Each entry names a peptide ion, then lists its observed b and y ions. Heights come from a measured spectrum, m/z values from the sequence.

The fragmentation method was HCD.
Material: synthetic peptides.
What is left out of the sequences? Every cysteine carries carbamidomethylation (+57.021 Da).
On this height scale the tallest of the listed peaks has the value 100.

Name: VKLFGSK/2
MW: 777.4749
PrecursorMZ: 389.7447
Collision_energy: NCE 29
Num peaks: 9
147.113 10 y1
228.171 10 b2
234.145 10 y2
291.166 29 y3
340.211 22 y6²⁺
341.255 5 b3
438.235 37 y4
551.319 100 y5
679.414 39 y6

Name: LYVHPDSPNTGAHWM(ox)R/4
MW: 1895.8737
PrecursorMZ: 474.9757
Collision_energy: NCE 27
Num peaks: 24
175.119 2 y1
277.155 7 b2
323.150 8 y4²⁺
362.503 2 y9³⁺
387.179 1 y6²⁺
437.703 6 y7²⁺
462.207 15 y12³⁺
494.725 3 y8²⁺
507.893 44 y13³⁺
508.234 41 y3
513.282 3 b4
540.916 14 y14³⁺
543.251 16 y9²⁺
586.767 25 y10²⁺
595.271 63 y15³⁺
644.280 8 y11²⁺
645.293 8 y4
692.807 100 y12²⁺
716.330 3 y5
761.336 4 y13²⁺
773.351 6 y6
812.394 2 b7
874.399 3 y7
1085.495 4 y9

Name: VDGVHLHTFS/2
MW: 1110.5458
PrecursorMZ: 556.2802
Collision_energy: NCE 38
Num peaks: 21
106.050 13 y1
215.103 83 b2
253.118 54 y2
272.124 100 b3
354.166 5 y3
371.193 23 b4
379.701 39 b7²⁺
430.225 20 b8²⁺
449.233 8 y8²⁺
491.225 56 y4
503.759 2 b9²⁺
506.746 7 y9²⁺
508.251 41 b5
604.309 16 y5
621.336 44 b6
741.368 25 y6
758.394 29 b7
840.436 2 y7
859.442 10 b8
897.458 11 y8
1012.485 16 y9

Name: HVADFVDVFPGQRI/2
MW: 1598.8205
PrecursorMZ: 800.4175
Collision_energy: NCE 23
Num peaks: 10
237.135 100 b2
570.336 60 y5
669.336 20 b6
717.404 40 y6
784.362 20 b7
816.473 20 y7
883.431 20 b8
931.500 40 y8
1030.499 40 b9
1363.700 80 y12